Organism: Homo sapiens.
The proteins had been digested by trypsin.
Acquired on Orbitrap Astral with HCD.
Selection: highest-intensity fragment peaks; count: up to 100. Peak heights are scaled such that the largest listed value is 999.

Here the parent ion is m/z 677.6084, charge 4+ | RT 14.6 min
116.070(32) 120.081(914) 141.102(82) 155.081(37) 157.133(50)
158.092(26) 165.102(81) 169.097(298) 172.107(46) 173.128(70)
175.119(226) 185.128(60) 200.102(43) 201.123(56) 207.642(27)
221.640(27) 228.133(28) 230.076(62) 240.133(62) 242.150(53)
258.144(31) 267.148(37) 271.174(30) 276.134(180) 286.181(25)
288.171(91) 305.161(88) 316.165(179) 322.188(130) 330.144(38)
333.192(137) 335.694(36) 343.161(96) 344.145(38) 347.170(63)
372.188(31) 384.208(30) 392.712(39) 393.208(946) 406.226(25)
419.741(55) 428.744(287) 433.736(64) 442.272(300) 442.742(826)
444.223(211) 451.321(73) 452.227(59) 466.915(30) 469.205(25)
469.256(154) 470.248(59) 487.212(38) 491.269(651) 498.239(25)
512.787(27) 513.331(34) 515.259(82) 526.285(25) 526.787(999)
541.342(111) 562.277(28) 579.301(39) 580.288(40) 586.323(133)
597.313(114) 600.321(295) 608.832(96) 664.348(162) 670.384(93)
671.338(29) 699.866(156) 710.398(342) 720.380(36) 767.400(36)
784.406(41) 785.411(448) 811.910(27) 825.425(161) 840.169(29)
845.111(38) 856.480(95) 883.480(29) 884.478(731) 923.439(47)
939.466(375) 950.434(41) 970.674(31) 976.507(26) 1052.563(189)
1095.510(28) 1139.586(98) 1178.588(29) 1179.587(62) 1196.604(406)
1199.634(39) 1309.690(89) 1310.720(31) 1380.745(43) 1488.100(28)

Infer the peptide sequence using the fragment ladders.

Precursor m/z 677.6084 at 4+ works out to 2706.404 Da neutral mass.

Take water plus a proton (19.018) as the start and read the y series from the C-terminus:
y1 175.119: +156.101 = R
y2 322.188: +147.069 = F
y3 469.256: +147.068 = F
y4 597.313: +128.057 = Q
y5 710.398: +113.085 = L/I
y6 825.425: +115.027 = D
y7 939.466: +114.041 = N
y9 1139.586: +200.120 = maybe L/I + S, or T + V; order not shown
y10 1196.604: +57.018 = G
y11 1309.690: +113.086 = L/I
From the final y ion to the whole peptide (MH+): 1397.72 = an open gap

We read the b series from the N-terminus, starting from a proton (1.007):
b1 442.272: +441.265 = H with the terminal +304.21
b2 541.342: +99.070 = V
b3 670.384: +129.042 = E
b4 785.411: +115.027 = D
b5 884.478: +99.067 = V
b7 1052.563: +168.085 = maybe A + P; order not shown
b8 1199.634: +147.071 = F

Between the cleavages of b 1199.634 and y 1309.690, by the precursor mass: 199.10 = maybe A + Q; order not shown

Putting the steps together: (tmtpro)-HVEDV(168.085 Da)F(199.10 Da)LG(200.120 Da)NDLQFFR. This is not a full sequence. L stands for leucine or isoleucine, which have the same mass.

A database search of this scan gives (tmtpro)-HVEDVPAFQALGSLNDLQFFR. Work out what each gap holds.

168.085 = PA (calculated 168.090)
199.10 = QA (calculated 199.096)
200.120 = SL (calculated 200.116)
Its calculated mass is 2706.409 Da, and the precursor gives 2706.404.

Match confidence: 99%
Fragment assignments:
y1	175.119
y2	322.188
y3	469.256
y4	597.313
y5	710.398
y6	825.425
y7	939.466
y9	1139.586
y10	1196.604
y11	1309.690
b1	442.272
b1++	221.640
b2	541.342
b2++	271.174
b3	670.384
b3++	335.694
b4	785.411
b4++	393.208
b5	884.478
b5++	442.742
b6++	491.269
b7	1052.563
b7++	526.787
b8	1199.634
b8++	600.321
b9++	664.348
b10++	699.866
y1-NH3	158.092
y2-NH3	305.161
y3-NH3	452.227
y4-H2O	579.301
y4-NH3	580.288
y10-H2O	1178.588
y10-NH3	1179.587
b4-H2O	767.400
b4-H2O++	384.208
b5-H2O++	433.736
a5	856.480
PA-CO internal	141.102
AL-CO internal	157.133
PA internal	169.097
QA-CO internal	172.107
SL-CO internal	173.128
AL internal	185.128
QA internal	200.102
SL internal	201.123
LN internal	228.133
ND internal	230.076
LGS-H2O internal	240.133
LQ internal	242.150
LGS internal	258.144
FQ internal	276.134
PAF internal	316.165
LND internal	343.161
VED internal	344.145
AFQ internal	347.170
GSLN internal	372.188
PAFQ internal	444.223
PAFQA internal	515.259
immonium F	120.081